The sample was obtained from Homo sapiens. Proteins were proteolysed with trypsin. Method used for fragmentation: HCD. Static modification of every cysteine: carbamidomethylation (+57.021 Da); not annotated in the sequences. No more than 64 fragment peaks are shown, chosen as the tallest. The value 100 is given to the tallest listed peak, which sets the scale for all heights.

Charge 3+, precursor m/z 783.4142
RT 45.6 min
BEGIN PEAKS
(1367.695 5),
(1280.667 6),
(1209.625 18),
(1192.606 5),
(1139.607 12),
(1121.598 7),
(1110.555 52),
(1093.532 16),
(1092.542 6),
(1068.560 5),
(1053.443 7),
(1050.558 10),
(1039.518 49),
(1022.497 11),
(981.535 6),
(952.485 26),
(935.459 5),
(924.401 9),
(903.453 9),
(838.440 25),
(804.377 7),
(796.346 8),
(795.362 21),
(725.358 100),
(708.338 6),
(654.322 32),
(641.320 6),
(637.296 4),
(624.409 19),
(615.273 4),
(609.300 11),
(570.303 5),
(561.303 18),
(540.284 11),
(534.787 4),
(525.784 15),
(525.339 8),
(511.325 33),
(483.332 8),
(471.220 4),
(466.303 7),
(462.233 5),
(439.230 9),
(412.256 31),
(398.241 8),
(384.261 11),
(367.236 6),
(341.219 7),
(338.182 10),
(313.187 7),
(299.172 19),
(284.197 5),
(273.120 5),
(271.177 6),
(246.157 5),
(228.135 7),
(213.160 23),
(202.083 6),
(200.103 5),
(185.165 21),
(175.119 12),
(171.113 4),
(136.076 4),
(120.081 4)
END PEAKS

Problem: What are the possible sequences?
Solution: VLAGAVIGDGQSAVASNIANTTYR
Match confidence: 99%

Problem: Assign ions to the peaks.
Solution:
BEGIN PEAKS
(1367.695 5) y13,
(1280.667 6) y12,
(1209.625 18) y11,
(1192.606 5) y11-NH3,
(1139.607 12) b13,
(1121.598 7) b13-H2O,
(1110.555 52) y10,
(1093.532 16) y10-NH3,
(1092.542 6) y10-H2O,
(1068.560 5) b12,
(1053.443 7) ?,
(1050.558 10) b12-H2O,
(1039.518 49) y9,
(1022.497 11) y9-NH3,
(981.535 6) b11,
(952.485 26) y8,
(935.459 5) y8-NH3,
(924.401 9) ?,
(903.453 9) ?,
(838.440 25) y7,
(804.377 7) ?,
(796.346 8) ?,
(795.362 21) ?,
(725.358 100) y6,
(708.338 6) y6-NH3,
(654.322 32) y5,
(641.320 6) ?,
(637.296 4) y5-NH3,
(624.409 19) b7,
(615.273 4) ?,
(609.300 11) ?,
(570.303 5) ?,
(561.303 18) ?,
(540.284 11) ?,
(534.787 4) ?,
(525.784 15) ?,
(525.339 8) ?,
(511.325 33) b6,
(483.332 8) a6,
(471.220 4) ?,
(466.303 7) ?,
(462.233 5) ?,
(439.230 9) y3,
(412.256 31) b5,
(398.241 8) ?,
(384.261 11) a5,
(367.236 6) ?,
(341.219 7) b4,
(338.182 10) y2,
(313.187 7) internal LAGA,
(299.172 19) internal NIA,
(284.197 5) b3,
(273.120 5) internal GQS,
(271.177 6) ?,
(246.157 5) ?,
(228.135 7) internal NI,
(213.160 23) b2,
(202.083 6) internal SN,
(200.103 5) internal AGA,
(185.165 21) a2,
(175.119 12) y1,
(171.113 4) internal AV,
(136.076 4) Imm-Y,
(120.081 4) ?
END PEAKS

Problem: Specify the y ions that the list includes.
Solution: y1, y2, y3, y5, y6, y7, y8, y9, y10, y11, y12 and y13.

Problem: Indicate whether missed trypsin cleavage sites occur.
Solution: No site was missed.

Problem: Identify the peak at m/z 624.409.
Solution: The m/z 624.409 peak is b7, meaning the first 7 residues (VLAGAVI), charge 1+.